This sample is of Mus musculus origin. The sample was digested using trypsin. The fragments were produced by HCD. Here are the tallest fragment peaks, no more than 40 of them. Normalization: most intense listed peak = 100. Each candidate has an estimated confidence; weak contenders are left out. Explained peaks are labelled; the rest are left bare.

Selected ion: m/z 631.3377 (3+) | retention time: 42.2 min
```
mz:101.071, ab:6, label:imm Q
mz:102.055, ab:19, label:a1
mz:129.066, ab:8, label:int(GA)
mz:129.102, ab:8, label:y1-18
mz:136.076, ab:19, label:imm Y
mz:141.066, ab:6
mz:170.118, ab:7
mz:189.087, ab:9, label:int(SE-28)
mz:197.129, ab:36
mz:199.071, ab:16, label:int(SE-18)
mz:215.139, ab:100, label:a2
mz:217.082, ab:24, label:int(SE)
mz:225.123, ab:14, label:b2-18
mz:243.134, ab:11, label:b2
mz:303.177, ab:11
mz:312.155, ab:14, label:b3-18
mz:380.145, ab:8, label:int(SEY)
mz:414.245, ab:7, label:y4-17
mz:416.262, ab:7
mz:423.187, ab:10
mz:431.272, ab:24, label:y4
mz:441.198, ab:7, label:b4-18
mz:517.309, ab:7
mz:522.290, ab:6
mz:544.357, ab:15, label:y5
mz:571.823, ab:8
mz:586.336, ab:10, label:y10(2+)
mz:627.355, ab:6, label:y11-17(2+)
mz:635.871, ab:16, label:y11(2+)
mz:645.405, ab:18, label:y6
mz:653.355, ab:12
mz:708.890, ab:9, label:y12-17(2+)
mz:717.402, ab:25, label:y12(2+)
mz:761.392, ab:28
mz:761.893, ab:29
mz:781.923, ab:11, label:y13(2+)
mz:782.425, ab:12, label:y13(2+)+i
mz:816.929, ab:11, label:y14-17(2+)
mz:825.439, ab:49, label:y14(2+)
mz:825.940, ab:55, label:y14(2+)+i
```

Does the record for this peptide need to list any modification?
Nope.

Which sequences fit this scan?
ELSEYVRNQQTIGARK
Reliability: almost certain

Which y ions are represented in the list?
y4, y5, y6, y10, y11, y12, y13 and y14.